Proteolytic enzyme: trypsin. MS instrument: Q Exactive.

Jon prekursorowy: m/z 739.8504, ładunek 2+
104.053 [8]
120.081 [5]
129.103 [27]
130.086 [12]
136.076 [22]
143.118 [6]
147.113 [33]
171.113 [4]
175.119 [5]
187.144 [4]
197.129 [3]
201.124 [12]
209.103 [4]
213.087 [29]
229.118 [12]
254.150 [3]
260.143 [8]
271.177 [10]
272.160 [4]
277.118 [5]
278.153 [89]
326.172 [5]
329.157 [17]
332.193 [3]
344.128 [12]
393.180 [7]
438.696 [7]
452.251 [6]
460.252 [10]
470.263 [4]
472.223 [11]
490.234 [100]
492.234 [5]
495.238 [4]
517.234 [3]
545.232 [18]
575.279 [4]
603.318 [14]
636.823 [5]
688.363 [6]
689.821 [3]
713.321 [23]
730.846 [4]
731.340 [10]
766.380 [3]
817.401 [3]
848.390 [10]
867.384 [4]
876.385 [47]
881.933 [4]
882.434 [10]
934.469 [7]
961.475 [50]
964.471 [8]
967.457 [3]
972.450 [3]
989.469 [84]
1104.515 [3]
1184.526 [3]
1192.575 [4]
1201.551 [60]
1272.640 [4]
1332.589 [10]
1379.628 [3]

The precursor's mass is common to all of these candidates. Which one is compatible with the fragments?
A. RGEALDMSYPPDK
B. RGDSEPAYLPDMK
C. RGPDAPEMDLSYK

The answer is B. b and y ions that find a matching peak: 2 for A, 16 for B and 2 for C.

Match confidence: 0.99
Marked peaks: 147.113 is y1+, 278.153 is y2+, 393.180 is y3+, 490.234 is y4+, 603.318 is y5+, 766.380 is y6+, 934.469 is y8+, 329.157 is b3+, 545.232 is b5+, 713.321 is b7+, 876.385 is b8+, 438.696 is b8++, 989.469 is b9+, 495.238 is b9++, 1201.551 is b11+, 1332.589 is b12+, 129.103 is y1-H2O+, 130.086 is y1-NH3+, 260.143 is y2-H2O+, 472.223 is y4-H2O+, 972.450 is b9-NH3+, 1184.526 is b11-NH3+, 517.234 is a5+, 848.390 is a8+, 961.475 is a9+, 730.846 is parent-H2O++, 731.340 is parent-NH3++, 213.087 is PD internal, 326.172 is LPD internal, 344.128 is PDM internal, 104.053 is immonium M, 136.076 is immonium Y